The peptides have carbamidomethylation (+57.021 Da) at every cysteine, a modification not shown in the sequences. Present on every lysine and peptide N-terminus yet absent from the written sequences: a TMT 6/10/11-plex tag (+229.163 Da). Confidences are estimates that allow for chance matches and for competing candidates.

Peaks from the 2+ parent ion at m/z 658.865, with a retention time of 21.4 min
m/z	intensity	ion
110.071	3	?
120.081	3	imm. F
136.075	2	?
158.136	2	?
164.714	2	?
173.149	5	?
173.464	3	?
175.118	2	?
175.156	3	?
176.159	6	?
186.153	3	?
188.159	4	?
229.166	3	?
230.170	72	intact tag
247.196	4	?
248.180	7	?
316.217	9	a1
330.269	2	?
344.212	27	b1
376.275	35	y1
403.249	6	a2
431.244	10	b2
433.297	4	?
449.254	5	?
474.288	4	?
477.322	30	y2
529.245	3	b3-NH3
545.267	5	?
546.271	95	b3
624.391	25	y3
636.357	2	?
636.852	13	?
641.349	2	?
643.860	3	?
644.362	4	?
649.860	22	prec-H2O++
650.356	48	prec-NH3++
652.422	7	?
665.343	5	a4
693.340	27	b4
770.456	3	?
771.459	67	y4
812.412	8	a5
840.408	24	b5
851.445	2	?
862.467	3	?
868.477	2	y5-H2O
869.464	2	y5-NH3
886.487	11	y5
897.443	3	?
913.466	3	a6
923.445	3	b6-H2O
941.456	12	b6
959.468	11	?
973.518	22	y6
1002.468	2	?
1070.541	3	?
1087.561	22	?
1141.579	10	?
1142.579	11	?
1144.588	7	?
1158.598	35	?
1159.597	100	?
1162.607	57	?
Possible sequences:
1. NSDFFTK: very high
Intensity explained: 61%; Bond coverage: 6 of 6; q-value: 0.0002; Protein: T-complex protein 1 subunit eta (CTHT_0018870, G0S2X8); Location: 193-199; Species: Chaetomium thermophilum; Order taken from the database: none

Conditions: Organism of origin: Thermochaetoides thermophila. Recorded for this sample: strain: CGMCC 3.17990; material: mycelium; medium: CCM medium; time: 3 days growth; temperature: 30, 50 and 55 °C mixed in one TMT set; fraction: 9. The proteins underwent trypsin digestion. For these measurements the instrument was Q Exactive Plus and fragmentation was done by HCD.